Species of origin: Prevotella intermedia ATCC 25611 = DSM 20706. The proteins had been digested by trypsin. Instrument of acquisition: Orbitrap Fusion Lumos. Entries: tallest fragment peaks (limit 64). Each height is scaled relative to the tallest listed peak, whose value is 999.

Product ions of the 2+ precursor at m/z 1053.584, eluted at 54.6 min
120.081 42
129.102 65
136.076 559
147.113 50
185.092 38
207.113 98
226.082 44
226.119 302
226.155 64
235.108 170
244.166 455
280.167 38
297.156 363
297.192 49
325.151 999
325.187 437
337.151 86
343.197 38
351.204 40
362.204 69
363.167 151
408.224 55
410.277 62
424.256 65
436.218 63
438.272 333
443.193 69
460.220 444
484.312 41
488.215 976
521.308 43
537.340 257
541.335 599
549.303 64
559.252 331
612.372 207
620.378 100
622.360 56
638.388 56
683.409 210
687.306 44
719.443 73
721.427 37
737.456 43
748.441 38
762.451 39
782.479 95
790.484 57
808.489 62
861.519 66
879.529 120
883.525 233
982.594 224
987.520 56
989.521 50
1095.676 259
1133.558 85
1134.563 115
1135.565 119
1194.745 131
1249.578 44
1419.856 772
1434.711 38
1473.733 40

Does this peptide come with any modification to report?
Yes, it has cyclisation to pyroglutamate on the N-terminus.

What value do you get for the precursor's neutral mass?
2105.153 Da, where the mass equals 2 times (m/z − 1.00728).

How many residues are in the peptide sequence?
Length: 20 residues.

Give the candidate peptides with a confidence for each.
(-17.03)-QNVYAQPQVIVTVAAPSLPK
Est. probability: 99%

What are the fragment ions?
y1-H2O at 129.102, imm(Y) at 136.076, y1 at 147.113, internal PS at 185.092, internal YA-CO at 207.113, b2 at 226.082, internal QP at 226.119, y2-H2O at 226.155, internal YA at 235.108, y2 at 244.166, a3 at 297.156, b3 at 325.151, internal PQV at 325.187, internal TVAA at 343.197, internal YAQ at 363.167, internal PQVI at 438.272, a4 at 460.220, b4 at 488.215, internal PQVIV at 537.340, y5 at 541.335, b5 at 559.252, y6 at 612.372, internal PQVIVT at 638.388, y7 at 683.409, b6 at 687.306, y8 at 782.479, y9 at 883.525, y10 at 982.594, y11 at 1095.676, y12 at 1194.745, y14 at 1419.856

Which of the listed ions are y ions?
y1, y2, y5, y6, y7, y8, y9, y10, y11, y12 and y14.

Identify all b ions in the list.
b2, b3, b4, b5 and b6.

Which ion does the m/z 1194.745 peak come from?
Assignment for m/z 1194.745: y12, i.e. the last 12 residues (VIVTVAAPSLPK), charge 1+.

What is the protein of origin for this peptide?
DUF4837 domain-containing protein (CUC04_01010, A0A2G9IEB3), residues 103 to 122; number of other genes with the same peptide: 8.